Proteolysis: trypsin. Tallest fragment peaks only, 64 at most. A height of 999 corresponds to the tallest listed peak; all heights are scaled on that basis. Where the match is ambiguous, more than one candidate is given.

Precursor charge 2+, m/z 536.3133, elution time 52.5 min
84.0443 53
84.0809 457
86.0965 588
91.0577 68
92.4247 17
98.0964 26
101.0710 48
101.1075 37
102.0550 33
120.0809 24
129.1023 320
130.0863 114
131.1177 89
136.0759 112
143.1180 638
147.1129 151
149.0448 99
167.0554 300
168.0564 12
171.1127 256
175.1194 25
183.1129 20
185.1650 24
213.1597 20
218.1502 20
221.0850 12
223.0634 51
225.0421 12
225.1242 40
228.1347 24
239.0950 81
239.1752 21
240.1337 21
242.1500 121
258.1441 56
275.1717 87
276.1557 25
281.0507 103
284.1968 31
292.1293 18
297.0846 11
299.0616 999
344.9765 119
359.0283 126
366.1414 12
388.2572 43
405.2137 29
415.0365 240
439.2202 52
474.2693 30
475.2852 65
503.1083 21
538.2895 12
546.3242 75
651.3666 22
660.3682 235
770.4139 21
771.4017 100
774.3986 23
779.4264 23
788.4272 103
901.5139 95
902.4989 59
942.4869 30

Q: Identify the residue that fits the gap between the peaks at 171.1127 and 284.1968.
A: The distance between the peaks is 113.0841, which fits the residue mass of leucine or isoleucine (L/I), 113.0841.

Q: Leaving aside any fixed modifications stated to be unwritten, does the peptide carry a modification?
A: Modifications to report: none.

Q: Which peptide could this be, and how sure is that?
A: AVLQNASLGAK
Certainty: 0.99

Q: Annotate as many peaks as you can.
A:
143.1180	a2
86.0965	imm. L/I
84.0809	imm. K-NH3
129.1023	y1-H2O
171.1127	b2
660.3682	y7
147.1129	y1
242.1500	LGA internal
130.0863	y1-NH3
788.4272	y8
771.4017	y8-NH3
901.5139	y9
275.1717	y3
546.3242	y6
475.2852	y5
258.1441	y3-NH3
84.0443	imm. Q-NH3
101.0710	imm. Q
388.2572	y4
101.1075	imm. K
284.1968	b3
770.4139	y8-H2O
218.1502	y2